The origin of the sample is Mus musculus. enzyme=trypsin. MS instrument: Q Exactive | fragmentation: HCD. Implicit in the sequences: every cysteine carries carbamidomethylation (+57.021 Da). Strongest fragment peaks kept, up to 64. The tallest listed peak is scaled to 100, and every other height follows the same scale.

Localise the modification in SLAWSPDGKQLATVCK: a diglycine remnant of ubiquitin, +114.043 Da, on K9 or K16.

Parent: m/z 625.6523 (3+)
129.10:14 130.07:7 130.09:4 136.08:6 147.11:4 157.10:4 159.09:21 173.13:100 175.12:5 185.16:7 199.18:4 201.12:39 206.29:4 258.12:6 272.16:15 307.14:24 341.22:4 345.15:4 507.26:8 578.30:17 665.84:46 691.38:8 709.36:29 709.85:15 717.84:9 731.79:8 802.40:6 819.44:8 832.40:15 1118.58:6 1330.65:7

Result: site K9, SLAWSPDGK(+114.04)QLATVCK. With the modification on K9 there is a fit to y(2) at 307.14, y(5) at 578.30 and y(6) at 691.38; with it on K16 there is not.

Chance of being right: 99%
Assignments: 129.10 [y(1)-H2O] | 130.09 [y(1)-NH3] | 147.11 [y(1)] | 159.09 [imm(W)] | 173.13 [a(2)] | 201.12 [b(2)] | 258.12 [int. AW] | 272.16 [b(3)] | 307.14 [y(2)] | 345.15 [int. AWS] | 507.26 [y(4)] | 578.30 [y(5)] | 665.84 [y(11)^2+] | 691.38 [y(6)] | 709.36 [y(12)^2+] | 802.40 [y(13)^2+] | 819.44 [y(7)] | 1118.58 [y(9)]